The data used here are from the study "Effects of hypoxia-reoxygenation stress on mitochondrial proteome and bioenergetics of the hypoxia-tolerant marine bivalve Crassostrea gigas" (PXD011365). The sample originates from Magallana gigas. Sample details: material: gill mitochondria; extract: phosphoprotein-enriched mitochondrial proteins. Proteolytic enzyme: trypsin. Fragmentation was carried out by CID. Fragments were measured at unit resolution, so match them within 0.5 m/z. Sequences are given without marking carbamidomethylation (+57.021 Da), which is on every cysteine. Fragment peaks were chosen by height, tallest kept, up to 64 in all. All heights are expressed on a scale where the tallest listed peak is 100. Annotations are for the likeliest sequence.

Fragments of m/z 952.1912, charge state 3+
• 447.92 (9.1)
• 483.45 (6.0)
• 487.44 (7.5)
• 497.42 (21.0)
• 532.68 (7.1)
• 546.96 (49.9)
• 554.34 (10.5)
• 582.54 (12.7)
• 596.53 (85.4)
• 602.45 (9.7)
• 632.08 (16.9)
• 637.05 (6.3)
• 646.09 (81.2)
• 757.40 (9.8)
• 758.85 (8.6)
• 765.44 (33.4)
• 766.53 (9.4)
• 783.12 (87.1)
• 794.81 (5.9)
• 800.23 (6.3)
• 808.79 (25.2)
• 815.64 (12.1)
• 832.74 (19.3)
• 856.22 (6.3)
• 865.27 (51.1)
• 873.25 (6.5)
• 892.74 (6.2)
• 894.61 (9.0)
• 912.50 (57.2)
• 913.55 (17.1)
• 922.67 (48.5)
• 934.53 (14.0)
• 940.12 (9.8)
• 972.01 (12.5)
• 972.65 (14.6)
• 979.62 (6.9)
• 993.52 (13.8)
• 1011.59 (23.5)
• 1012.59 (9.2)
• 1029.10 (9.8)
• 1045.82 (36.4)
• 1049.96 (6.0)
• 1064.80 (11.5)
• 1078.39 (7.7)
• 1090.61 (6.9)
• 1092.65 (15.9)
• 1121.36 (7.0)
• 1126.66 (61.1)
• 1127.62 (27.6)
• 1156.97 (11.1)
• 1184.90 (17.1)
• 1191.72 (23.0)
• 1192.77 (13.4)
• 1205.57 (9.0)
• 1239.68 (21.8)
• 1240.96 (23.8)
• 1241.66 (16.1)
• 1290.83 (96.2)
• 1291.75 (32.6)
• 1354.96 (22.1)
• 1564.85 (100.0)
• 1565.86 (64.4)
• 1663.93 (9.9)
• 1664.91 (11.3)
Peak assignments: 487.44 [y4], 602.45 [y5 +D], 765.44 [y6 +Y], 912.50 [y7 +F], 1011.59 [y8 +V], 1126.66 [y9 +D], 1239.68 [y10 +L], 1564.85 [y13 +PDL], 783.12 [y13^2], 1663.93 [y14 +V], 832.74 [y14^2], 1049.96 [y18^2], 757.40 [b7], 447.92 [b8^2 +H], 993.52 [b9 +V], 497.42 [b9^2], 1092.65 [b10 +V], 546.96 [b10^2], 1191.72 [b11 +V], 596.53 [b11^2], 646.09 [b12^2 +V], 865.27 [b16^2], 922.67 [b17^2 +D], 1045.82 [b19^2 +VF], 1184.90 [b21^2 +YD], 1241.66 [b22^2 +L], 1354.96 [b24^2 +VQ], 873.25 [y15-H2O^2], 637.05 [b12-H2O^2], 856.22 [b16-H2O^2], 808.79 [b15^2 or y21^3], 972.01 [b18^2 or y17-H2O^2], 1290.83 [b23^2 or b12], 766.53 [y6 13C], 913.55 [y7 13C], 1012.59 [y8 13C], 1127.62 [y9 13C], 1192.77 [b11 13C], 1565.86 [y13 13C], 1664.91 [y14 13C]
Leading candidate: LSDDKVVHVVVVPDLLDVFYDLVQK
Confidence: very high, 99%
Modified residues: none; Formula: C133H212N30O39; Calculated mass: 2853.5528 Da; Precursor error: -0.4 ppm; Matched intensity: 82%; Bond coverage: 15 of 24; Measured neutral mass: 2853.552 Da; Residues the ladder does not order: L1-V7, P13-L15, V23-Q24